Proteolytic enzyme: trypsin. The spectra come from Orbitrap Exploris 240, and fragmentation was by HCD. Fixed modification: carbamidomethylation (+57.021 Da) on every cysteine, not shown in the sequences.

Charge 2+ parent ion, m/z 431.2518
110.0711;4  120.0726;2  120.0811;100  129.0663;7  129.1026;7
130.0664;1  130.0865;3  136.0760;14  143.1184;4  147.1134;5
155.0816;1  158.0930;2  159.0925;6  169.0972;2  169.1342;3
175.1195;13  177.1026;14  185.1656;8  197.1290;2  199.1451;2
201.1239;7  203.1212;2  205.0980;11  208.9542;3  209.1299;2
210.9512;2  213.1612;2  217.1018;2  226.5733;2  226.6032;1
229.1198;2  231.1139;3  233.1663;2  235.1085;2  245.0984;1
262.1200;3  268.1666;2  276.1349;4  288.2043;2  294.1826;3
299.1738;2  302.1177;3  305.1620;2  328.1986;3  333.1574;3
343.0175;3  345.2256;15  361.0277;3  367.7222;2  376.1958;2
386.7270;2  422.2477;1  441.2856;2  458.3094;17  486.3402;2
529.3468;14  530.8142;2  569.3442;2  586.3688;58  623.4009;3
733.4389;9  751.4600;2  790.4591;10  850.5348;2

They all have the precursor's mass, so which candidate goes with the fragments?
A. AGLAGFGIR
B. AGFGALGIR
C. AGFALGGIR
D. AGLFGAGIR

It's B: AGFGALGIR. Matched b and y ion counts: 6 for A, 11 for B, 8 for C and 6 for D.

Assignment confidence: 99%
Annotated peaks: [(175.1195, "y1"), (288.2043, "y2"), (345.2256, "y3"), (458.3094, "y4"), (529.3468, "y5"), (586.3688, "y6"), (733.4389, "y7"), (790.4591, "y8"), (129.0663, "b2"), (276.1349, "b3"), (333.1574, "b4"), (158.0930, "y1-17"), (328.1986, "y3-17"), (441.2856, "y4-17"), (569.3442, "y6-17"), (305.1620, "a4"), (422.2477, "parent-18(2+)"), (177.1026, "int(GF-28)"), (205.0980, "int(GF)"), (262.1200, "int(GFG)"), (299.1738, "int(GALG)"), (120.0811, "immonium F")]